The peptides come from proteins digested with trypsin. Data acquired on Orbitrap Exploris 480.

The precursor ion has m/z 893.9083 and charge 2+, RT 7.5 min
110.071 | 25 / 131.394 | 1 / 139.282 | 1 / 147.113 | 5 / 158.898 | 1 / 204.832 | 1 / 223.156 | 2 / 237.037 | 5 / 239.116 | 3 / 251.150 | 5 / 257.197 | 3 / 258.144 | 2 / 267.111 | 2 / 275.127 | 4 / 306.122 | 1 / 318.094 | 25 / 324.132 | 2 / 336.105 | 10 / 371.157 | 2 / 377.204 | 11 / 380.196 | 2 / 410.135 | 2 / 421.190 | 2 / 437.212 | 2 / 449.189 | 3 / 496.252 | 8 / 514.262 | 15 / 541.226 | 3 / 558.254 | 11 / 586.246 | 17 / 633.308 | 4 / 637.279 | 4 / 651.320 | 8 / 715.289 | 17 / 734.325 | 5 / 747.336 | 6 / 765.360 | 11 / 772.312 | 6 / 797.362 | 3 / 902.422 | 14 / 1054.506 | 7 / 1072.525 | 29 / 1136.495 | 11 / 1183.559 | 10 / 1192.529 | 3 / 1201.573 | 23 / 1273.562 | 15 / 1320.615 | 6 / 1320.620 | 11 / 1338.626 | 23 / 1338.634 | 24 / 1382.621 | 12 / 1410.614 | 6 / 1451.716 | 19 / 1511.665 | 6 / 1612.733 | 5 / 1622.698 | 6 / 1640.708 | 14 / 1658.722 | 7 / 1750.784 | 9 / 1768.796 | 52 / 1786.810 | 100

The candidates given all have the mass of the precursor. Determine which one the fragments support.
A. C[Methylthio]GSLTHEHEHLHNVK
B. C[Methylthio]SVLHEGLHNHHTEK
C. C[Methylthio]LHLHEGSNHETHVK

Answer: B
Matched b and y ion counts: 2 for A, 22 for B and 2 for C.

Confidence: 99%
Peak assignments:
m/z 147.113: y_1
m/z 377.204: y_3
m/z 514.262: y_4
m/z 651.320: y_5
m/z 765.360: y_6
m/z 902.422: y_7
m/z 1072.525: y_9
m/z 1201.573: y_10
m/z 1338.626: y_11
m/z 1451.716: y_12
m/z 237.037: b_2
m/z 336.105: b_3
m/z 449.189: b_4
m/z 586.246: b_5
m/z 715.289: b_6
m/z 772.312: b_7
m/z 1136.495: b_10
m/z 1273.562: b_11
m/z 637.279: b_11(2+)
m/z 1410.614: b_12
m/z 1511.665: b_13
m/z 1640.708: b_14
m/z 258.144: y_2-18
m/z 496.252: y_4-18
m/z 633.308: y_5-18
m/z 1183.559: y_10-18
m/z 1320.620: y_11-18
m/z 318.094: b_3-18
m/z 747.336: b_13-18(2+)
m/z 1622.698: b_14-18
m/z 558.254: a_5
m/z 1382.621: a_12
m/z 1786.810: precursor
m/z 223.156: LH-28 internal
m/z 239.116: HT internal
m/z 251.150: LH internal
m/z 267.111: HE internal
m/z 275.127: HH internal
m/z 306.122: HEG-18 internal
m/z 324.132: HEG internal
m/z 380.196: LHE internal
m/z 437.212: LHEG internal
m/z 110.071: Imm-H